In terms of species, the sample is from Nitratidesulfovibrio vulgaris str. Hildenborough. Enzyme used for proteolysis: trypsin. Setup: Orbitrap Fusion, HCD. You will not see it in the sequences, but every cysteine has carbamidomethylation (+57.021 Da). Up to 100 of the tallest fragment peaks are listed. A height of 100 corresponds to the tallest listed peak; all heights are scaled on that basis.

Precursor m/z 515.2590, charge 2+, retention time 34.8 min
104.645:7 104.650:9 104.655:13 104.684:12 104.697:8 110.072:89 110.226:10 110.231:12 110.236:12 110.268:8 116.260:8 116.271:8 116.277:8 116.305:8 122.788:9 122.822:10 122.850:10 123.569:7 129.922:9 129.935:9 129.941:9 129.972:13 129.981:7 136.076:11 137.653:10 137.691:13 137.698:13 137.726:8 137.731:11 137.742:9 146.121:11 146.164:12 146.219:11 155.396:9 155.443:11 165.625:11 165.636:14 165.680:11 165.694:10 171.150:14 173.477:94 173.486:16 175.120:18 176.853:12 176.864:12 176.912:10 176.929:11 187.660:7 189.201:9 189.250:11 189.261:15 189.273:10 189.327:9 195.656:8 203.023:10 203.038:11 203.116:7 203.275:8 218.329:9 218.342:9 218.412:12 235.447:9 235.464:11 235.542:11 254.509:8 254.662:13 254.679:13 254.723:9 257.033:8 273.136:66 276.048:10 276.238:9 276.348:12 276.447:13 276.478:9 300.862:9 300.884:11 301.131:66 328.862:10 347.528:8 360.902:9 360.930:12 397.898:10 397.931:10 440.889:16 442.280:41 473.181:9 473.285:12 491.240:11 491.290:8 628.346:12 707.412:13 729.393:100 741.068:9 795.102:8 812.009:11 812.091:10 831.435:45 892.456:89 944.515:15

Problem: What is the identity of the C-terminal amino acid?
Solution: Arginine (R).

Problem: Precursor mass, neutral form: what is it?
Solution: 1028.503 Da, the result of (m/z minus 1.00728) times 2.

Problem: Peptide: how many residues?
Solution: 9 residues in total.

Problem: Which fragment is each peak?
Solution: 110.072: imm. H; 136.076: imm. Y; 175.120: y1; 273.136: a2; 301.131: b2; 442.280: y4; 628.346: y6; 729.393: y7; 892.456: y8

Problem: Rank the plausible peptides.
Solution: {"HYTGEPVAR": "confident"}

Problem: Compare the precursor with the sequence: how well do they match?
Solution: Against the calculated m/z of 515.2592, the error is -0.5 ppm.

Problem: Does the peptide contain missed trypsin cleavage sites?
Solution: Zero.

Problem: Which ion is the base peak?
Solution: Identity of m/z 729.393: y7 - the last 7 residues (TGEPVAR), charge 1+.